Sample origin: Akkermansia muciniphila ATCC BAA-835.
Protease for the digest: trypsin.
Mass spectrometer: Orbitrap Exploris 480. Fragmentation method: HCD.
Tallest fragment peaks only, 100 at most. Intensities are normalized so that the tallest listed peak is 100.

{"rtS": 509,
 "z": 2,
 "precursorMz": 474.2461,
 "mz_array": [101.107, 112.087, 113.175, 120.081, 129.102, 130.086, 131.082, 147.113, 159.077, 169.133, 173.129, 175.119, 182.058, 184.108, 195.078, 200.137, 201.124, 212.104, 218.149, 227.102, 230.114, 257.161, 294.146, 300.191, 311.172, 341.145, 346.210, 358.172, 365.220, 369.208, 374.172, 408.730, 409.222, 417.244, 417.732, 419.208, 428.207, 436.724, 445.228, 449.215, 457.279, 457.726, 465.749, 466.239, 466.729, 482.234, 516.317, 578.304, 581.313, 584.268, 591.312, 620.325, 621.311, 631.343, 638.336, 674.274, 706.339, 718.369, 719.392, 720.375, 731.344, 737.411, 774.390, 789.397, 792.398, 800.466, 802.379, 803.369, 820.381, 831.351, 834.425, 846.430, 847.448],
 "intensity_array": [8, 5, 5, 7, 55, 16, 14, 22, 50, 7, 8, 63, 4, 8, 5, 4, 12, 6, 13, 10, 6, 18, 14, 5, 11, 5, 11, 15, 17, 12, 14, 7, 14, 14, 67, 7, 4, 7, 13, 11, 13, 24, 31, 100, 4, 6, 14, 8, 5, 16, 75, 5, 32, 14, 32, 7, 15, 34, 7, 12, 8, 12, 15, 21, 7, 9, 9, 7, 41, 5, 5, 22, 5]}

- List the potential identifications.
  TGASDVAGAAK
Reliability: 99%

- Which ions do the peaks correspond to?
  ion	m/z
Imm-K	101.107
y1-H2O	129.102
y1-NH3	130.086
a2	131.082
y1	147.113
b2	159.077
y2-H2O	200.137
y2-NH3	201.124
b3-H2O	212.104
y2	218.149
b3	230.114
y4	346.210
y5	417.244
y6	516.317
b7-H2O	584.268
y7	631.343
y8	718.369
y9	789.397
y10	846.430